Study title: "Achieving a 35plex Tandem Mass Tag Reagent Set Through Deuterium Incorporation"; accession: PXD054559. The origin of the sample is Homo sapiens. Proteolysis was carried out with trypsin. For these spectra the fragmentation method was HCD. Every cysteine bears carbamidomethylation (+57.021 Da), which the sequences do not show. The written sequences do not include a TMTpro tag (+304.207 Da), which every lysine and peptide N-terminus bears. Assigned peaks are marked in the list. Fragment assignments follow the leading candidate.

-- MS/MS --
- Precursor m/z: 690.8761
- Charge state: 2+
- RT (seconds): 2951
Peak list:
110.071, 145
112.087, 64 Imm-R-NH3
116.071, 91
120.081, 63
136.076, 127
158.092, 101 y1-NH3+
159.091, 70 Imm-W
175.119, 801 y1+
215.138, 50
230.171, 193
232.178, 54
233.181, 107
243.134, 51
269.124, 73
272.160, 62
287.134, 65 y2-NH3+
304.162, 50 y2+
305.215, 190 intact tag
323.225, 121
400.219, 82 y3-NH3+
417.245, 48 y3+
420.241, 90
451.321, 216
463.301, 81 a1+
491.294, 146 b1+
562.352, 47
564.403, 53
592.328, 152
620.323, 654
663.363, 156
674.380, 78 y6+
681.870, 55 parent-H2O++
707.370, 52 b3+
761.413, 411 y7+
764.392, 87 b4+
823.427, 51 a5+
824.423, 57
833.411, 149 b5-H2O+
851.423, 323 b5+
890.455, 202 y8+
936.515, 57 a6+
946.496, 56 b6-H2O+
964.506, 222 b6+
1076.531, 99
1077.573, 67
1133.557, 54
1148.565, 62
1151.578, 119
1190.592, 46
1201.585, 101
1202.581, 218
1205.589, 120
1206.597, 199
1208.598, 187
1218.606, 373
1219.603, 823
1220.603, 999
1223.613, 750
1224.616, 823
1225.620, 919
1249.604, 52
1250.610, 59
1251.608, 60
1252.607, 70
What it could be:
1) WESGSLLER, probability 99%
Chemical formula: C55[13C]7H98N14[15N]2O19; Precursor mass error: +0.5 ppm; Bond coverage: 8 of 8